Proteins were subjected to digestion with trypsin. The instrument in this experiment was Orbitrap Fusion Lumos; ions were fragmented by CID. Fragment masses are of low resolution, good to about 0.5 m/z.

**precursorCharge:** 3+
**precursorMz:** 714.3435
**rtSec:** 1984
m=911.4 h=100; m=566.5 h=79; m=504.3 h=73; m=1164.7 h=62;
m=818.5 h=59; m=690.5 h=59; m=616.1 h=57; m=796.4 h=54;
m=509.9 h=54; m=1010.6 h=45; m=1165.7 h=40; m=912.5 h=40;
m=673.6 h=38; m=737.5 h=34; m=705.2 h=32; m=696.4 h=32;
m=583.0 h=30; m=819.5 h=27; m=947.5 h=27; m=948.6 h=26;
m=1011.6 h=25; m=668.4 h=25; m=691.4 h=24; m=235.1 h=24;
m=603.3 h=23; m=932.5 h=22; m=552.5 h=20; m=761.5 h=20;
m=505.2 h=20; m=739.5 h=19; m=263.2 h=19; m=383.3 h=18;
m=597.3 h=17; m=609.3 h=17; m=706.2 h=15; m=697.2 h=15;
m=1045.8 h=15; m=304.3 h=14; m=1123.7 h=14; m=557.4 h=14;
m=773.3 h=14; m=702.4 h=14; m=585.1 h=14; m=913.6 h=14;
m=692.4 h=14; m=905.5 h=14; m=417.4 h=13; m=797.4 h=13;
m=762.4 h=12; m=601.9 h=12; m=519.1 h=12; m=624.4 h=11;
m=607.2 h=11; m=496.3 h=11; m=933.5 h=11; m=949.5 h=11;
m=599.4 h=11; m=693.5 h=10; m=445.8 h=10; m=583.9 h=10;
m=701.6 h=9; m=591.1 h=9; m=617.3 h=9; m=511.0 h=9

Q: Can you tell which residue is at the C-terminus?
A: Lysine, symbol K.

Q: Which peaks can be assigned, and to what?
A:
* 597.3 = y5
* 668.4 = y6 +A
* 739.5 = y7 +A
* 796.4 = y8 +G
* 911.4 = y9 +D
* 1010.6 = y10 +V
* 1123.7 = y11 +L
* 383.3 = b4
* 624.4 = b6 +QL
* 761.5 = b7 +H
* 445.8 = b8(2+) +E
* 509.9 = b9(2+) +Q
* 566.5 = b10(2+) +L
* 616.1 = b11(2+) +V
* 673.6 = b12(2+) +D
* 737.5 = b14(2+) +GA
* 557.4 = b10-H2O(2+)
* 762.4 = b7 isotope
* 797.4 = y8 isotope
* 912.5 = y9 isotope
* 1011.6 = y10 isotope

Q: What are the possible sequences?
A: GSTHQLHEQLVDGAASTFDK
Chance of being right: 90%

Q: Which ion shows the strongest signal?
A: The annotation at m/z 911.4 is y9, which stands for the last 9 residues (DGAASTFDK), charge 1+.

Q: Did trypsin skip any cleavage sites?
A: Count: 0.

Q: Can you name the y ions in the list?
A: y5, y6, y7, y8, y9, y10 and y11.